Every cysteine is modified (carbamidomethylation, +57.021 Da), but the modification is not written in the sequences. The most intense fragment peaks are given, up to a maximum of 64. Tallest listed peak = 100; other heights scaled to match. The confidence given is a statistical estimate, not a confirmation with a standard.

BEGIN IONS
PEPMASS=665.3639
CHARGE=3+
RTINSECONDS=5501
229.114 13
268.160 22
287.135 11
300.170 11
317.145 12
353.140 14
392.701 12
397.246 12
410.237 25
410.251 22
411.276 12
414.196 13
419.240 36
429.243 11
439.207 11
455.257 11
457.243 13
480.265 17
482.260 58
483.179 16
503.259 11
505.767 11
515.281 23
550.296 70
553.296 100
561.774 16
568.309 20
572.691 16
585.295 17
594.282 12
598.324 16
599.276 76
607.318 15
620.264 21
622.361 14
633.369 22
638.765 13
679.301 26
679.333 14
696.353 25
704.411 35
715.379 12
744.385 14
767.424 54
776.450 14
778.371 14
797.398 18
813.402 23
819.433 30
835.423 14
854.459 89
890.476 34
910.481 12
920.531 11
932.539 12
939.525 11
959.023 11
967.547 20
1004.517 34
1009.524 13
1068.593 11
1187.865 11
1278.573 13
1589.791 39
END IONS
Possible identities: {"VENANALTITLSTLAFTSK": 0.99}
Monoisotopic mass: 1993.0732 Da; Matched intensity: 33%; Bonds covered: 10 of 18; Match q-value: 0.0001; Stretches of unproven order: V1-E2, N3-A4, N5-A6, L7-T8, T13-L14, F16-K19
Labelled peaks: b2 = 229.114, b4 = 414.196, y4 = 482.260, y5 = 553.296, b6 = 599.276, y7 = 767.424, b8 = 813.402, y8 = 854.459, y9 = 967.547, b10-H2O = 1009.524, y10 = 1068.593

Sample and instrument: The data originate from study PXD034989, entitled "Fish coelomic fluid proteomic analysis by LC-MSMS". The protein sample was treated with trypsin for digestion. The measurements were made on timsTOF Pro.